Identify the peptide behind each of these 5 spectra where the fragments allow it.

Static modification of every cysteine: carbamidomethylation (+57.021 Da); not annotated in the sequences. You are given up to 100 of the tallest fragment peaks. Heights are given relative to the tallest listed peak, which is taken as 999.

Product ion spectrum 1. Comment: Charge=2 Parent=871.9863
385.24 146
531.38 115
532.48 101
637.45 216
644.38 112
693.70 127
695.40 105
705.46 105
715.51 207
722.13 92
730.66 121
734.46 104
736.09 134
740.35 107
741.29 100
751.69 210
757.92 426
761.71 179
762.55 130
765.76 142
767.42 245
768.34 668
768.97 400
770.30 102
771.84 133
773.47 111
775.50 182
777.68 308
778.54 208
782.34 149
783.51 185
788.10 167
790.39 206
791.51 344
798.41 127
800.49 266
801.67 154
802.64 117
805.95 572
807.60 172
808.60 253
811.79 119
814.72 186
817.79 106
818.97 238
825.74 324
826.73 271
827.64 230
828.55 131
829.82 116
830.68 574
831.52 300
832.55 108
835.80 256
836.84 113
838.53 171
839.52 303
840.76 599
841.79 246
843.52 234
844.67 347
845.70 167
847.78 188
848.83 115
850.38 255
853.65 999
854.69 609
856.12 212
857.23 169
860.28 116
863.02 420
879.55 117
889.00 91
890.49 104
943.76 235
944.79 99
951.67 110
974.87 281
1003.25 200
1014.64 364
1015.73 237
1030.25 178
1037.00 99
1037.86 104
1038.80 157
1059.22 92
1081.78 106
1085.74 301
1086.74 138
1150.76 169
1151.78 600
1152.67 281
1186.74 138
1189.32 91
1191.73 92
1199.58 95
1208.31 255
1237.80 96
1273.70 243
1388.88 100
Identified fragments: none
Candidates, best first: no peptide assigned

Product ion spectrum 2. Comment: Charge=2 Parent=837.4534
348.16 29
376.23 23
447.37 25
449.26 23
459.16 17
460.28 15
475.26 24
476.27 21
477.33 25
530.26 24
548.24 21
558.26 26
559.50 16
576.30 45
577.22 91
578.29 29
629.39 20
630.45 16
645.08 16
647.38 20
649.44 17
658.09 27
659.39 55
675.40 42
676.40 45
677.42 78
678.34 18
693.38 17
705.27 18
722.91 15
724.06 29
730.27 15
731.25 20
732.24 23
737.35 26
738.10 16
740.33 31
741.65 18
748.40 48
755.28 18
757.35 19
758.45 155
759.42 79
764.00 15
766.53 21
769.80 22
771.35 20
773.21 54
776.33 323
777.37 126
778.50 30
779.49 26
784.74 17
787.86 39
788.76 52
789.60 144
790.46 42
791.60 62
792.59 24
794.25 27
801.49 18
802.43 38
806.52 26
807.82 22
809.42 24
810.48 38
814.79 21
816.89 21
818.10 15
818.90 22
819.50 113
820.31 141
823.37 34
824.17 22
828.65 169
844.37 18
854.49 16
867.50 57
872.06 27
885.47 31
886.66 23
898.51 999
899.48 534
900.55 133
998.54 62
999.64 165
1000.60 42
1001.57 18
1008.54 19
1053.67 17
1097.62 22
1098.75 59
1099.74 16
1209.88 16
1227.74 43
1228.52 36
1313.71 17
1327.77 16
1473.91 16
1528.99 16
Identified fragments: none
Candidates, best first: unidentified

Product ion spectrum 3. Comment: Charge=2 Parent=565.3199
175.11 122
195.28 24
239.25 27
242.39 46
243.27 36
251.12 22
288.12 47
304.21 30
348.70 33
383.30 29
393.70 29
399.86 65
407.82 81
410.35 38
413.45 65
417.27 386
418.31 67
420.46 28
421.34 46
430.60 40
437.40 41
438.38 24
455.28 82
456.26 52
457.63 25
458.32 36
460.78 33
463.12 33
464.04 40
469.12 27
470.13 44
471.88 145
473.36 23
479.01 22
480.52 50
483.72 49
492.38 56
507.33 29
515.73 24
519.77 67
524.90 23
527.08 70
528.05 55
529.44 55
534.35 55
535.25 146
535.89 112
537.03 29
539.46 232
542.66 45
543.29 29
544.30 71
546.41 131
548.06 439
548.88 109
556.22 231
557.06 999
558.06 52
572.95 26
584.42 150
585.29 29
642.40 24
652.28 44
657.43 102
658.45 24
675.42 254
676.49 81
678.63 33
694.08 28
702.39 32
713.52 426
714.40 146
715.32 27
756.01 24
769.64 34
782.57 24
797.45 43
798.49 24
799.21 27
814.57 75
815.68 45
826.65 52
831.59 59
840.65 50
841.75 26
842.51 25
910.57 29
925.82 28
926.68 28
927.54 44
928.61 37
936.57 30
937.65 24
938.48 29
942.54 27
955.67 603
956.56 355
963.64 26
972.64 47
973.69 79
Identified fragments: none
Candidates, best first: none found

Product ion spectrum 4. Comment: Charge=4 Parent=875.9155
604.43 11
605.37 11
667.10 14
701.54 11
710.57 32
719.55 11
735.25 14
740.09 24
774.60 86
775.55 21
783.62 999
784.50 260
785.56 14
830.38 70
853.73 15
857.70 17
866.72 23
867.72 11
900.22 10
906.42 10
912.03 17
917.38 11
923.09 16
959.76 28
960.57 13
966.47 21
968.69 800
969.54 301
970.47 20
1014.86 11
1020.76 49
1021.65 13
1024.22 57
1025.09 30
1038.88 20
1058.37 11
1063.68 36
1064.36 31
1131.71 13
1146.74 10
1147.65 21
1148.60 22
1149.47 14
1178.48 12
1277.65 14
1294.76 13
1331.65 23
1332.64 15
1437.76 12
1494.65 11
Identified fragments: none
Candidates, best first: none found

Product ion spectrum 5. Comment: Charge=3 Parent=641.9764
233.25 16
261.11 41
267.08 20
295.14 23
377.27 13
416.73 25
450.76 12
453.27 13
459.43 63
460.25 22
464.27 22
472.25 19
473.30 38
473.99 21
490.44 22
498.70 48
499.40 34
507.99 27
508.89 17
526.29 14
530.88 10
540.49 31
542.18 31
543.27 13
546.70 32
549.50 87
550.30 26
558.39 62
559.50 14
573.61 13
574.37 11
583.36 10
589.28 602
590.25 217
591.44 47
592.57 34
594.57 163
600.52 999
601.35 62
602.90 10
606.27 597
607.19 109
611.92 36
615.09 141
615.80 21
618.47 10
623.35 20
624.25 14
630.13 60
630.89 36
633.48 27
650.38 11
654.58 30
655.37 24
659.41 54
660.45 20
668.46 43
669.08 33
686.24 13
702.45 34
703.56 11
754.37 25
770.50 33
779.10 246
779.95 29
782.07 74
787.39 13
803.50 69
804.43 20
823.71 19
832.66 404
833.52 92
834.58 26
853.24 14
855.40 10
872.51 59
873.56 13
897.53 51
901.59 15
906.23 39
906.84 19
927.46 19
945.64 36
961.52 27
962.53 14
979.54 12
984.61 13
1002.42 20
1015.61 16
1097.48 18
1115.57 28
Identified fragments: 589.28 is y5, 702.45 is y6, 473.30 is y8 2+, 770.50 is y13 2+, 832.66 is b7, 490.44 is b8 2+, 611.92 is b10 2+, 668.46 is b11 2+, 590.25 is y5 isotope, 703.56 is y6 isotope, 833.52 is b7 isotope
Candidates, best first:
- LKE[Methyl]SMTQM[Oxidation]NEIIDGER (prob. 0.55)
- LK[Methyl]ESMTQM[Oxidation]NEIIDGER (prob. 0.30)

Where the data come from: enzyme=trypsin. These are CID spectra acquired on LTQ Orbitrap Elite. The fragment scans are low resolution (about ±0.5 m/z).